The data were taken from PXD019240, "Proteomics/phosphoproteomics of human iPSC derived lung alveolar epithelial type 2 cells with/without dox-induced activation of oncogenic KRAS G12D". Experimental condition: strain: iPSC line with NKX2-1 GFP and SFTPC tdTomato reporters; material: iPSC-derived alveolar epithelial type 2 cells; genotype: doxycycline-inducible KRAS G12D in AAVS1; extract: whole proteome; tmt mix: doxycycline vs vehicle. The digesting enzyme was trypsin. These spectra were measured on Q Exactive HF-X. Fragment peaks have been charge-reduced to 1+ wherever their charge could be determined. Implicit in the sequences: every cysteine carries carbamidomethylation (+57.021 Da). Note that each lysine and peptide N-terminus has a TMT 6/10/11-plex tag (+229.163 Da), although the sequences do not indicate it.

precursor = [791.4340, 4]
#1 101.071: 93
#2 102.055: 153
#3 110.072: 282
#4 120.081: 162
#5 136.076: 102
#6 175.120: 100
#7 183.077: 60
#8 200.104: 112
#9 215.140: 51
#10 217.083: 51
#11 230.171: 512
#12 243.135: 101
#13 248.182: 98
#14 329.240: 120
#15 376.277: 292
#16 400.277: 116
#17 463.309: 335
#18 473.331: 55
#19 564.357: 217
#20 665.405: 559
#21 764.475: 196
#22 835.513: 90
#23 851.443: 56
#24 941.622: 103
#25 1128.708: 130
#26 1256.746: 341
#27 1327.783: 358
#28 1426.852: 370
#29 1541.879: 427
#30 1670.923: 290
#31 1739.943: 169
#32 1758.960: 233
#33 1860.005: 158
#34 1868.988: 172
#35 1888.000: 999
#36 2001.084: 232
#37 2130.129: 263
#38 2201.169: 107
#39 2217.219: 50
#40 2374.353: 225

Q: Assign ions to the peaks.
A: 101.071 imm. Q | 102.055 imm. E | 200.104 int AQ | 215.140 int EL-28 | 217.083 int ES | 230.171 tag ion | 243.135 int EL | 329.240 b(1) | 376.277 y(1) | 400.277 b(2) | 463.309 y(2) | 564.357 y(3) | 665.405 y(4) | 764.475 y(5) | 835.513 y(6) | 941.622 b(5) | 1256.746 b(7) | 1327.783 b(8) | 1426.852 b(9) | 1541.879 b(10) | 1670.923 b(11) | 1739.943 b(12)-18 | 1868.988 b(13)-18

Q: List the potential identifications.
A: VAPSKWEAVDESELEAQAVTTSK (confidence 0.99)

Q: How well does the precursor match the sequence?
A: Calculated m/z: 791.4339; error: +0.1 ppm.

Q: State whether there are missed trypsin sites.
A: 1 (after K5).

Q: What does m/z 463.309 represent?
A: For m/z 463.309, the assignment is y(2): the last 2 residues (SK), charge 1+.

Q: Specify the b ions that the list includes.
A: b1, b2, b5, b7, b8, b9, b10 and b11.